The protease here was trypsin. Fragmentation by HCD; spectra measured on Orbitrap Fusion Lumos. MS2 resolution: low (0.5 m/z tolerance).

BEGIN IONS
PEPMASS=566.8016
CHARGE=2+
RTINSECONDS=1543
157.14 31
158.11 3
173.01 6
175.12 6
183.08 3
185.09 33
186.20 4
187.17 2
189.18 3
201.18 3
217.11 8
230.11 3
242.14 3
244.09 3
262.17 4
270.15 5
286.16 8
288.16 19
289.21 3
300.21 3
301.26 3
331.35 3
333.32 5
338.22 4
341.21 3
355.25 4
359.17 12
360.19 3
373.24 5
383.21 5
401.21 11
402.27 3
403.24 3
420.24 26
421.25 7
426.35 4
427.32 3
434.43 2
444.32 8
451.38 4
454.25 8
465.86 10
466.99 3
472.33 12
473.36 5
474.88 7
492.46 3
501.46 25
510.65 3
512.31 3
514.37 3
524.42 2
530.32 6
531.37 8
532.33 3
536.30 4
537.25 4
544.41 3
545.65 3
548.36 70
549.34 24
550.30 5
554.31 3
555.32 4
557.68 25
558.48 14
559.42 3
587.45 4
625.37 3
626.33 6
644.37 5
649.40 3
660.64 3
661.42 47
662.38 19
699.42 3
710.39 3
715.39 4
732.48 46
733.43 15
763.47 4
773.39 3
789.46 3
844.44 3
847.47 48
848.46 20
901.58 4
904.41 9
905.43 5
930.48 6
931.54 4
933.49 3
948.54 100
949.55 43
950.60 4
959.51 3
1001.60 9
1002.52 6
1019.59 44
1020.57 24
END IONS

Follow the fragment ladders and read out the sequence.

A precursor at m/z 566.8016 with charge 2+ means a neutral mass of 1131.589 Da.

y series from the C-terminal end, starting value H2O + H+ (19.018):
y1 175.12: +156.10 = R
y2 262.17: +87.05 = S
y3 333.32: +71.15 = A
y4 420.24: +86.92 = S
y5 548.36: +128.12 = K/Q
y6 661.42: +113.06 = L/I
y7 732.48: +71.06 = A
y8 847.47: +114.99 = D
y9 948.54: +101.07 = T
y10 1019.59: +71.05 = A
Step from the final y ion to the whole peptide (MH+): 113.01 = L/I

Here is the b series, read from the N-terminus and starting from a proton (1.007):
b2 185.09: +184.08 = a gap, perhaps A + L/I, or P + S
b3 286.16: +101.07 = T
b4 401.21: +115.05 = D
b5 472.33: +71.12 = A

Answer: the peptide is IATDAIQSASR, with calculated mass 1131.588 Da. The mass differences alone cannot distinguish L from I or K from Q.

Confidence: secure
Peak identities: 175.12 = y1 | 262.17 = y2 | 333.32 = y3 | 420.24 = y4 | 548.36 = y5 | 661.42 = y6 | 732.48 = y7 | 847.47 = y8 | 948.54 = y9 | 1019.59 = y10 | 185.09 = b2 | 286.16 = b3 | 401.21 = b4 | 472.33 = b5 | 530.32 = y5-H2O | 644.37 = y6-NH3 | 715.39 = y7-NH3 | 465.86 = y9-H2O++ | 1001.60 = y10-H2O | 501.46 = y10-H2O++ | 383.21 = b4-H2O | 454.25 = b5-H2O | 157.14 = a2 | 373.24 = a4 | 557.68 = parent-H2O++ | 421.25 = y4 13C | 473.36 = b5 13C | 549.34 = y5 13C | 662.38 = y6 13C | 733.43 = y7 13C | 848.46 = y8 13C | 949.55 = y9 13C | 1020.57 = y10 13C